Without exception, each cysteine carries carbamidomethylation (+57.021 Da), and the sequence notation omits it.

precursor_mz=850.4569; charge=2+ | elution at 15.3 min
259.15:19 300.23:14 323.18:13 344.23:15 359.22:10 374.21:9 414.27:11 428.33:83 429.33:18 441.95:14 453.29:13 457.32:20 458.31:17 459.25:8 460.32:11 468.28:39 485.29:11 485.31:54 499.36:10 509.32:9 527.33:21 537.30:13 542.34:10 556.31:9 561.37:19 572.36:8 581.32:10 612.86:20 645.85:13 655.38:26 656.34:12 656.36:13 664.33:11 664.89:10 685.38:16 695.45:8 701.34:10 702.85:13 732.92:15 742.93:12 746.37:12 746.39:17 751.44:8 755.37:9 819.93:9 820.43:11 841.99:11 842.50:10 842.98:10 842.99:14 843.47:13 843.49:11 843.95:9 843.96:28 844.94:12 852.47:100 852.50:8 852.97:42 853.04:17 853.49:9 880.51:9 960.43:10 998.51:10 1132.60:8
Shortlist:
#1 KIDQPISIDETELAK (confidence 0.45)
Fragment matches:
457.32  a4
460.32  y4
468.28  b4-NH3
485.31  b4
561.37  y5
695.45  b6

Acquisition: Sample origin: Saccharomyces cerevisiae. Conditions of this sample: strain: BY4741; material: isolated vacuoles; genotype: wild type; time: stationary phase. The enzyme used for digestion was trypsin. MS2 resolution: low (0.5 m/z tolerance).